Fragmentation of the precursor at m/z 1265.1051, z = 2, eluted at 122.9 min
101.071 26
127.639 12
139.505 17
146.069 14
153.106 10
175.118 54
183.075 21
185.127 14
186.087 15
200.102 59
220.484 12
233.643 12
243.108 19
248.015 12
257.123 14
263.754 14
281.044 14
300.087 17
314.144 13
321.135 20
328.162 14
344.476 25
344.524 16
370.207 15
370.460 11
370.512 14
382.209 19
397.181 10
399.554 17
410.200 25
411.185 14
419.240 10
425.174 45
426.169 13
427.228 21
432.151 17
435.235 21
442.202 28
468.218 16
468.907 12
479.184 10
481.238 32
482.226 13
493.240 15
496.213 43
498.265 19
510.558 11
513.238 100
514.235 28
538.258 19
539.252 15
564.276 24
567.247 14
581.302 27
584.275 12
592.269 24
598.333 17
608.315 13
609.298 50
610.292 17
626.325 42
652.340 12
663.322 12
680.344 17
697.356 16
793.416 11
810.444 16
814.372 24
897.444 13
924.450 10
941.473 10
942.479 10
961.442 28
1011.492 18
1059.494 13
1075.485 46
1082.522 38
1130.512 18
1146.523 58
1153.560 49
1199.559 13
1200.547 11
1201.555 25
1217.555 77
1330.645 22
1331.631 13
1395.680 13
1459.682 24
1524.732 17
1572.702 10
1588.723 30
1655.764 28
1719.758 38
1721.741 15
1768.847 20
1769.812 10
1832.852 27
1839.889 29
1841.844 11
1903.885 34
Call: AQQNAIALMEEIAANFSYEM(+15.99)IR [0.99]
PTMs: oxidation on M20
Formula: C109H173N29O36S2
Backbone bonds with an ion: 18 of 21
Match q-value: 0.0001
Peaks accounted for: 101.071 Q immonium, 175.118 y1, 183.075 b2-17, 185.127 AI internal, 186.087 NA internal, 200.102 b2, 243.108 QN internal, 257.123 QQ internal, 314.144 QNA internal, 328.162 b3, 370.207 NAIA internal, 425.174 b4-17, 427.228 QNAI internal, 435.235 y3, 442.202 b4, 496.213 b5-17, 513.238 b5, 564.276 y4, 608.315 b6-18, 609.298 b6-17, 626.325 b6, 680.344 b7-17, 697.356 b7, 793.416 b8-17, 810.444 b8, 814.372 y6, 897.444 y7-64, 924.450 b9-17, 941.473 b9, 942.479 b9 iso1, 961.442 y7, 1075.485 y8, 1082.522 y9-64, 1146.523 y9, 1153.560 y10-64, 1199.559 b11, 1200.547 y10-17, 1217.555 y10, 1330.645 y11, 1395.680 y12-64, 1459.682 y12, 1524.732 y13-64, 1588.723 y13, 1655.764 y14-64, 1719.758 y14, 1768.847 y15-64, 1832.852 y15, 1839.889 y16-64, 1903.885 y16

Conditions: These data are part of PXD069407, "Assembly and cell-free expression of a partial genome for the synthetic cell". Experimental condition: material: cell-free expression reaction (PURE system); time: 16 h at 37 °C; extract: tryptic digest. Digestion enzyme: trypsin. Source instrument: Q Exactive.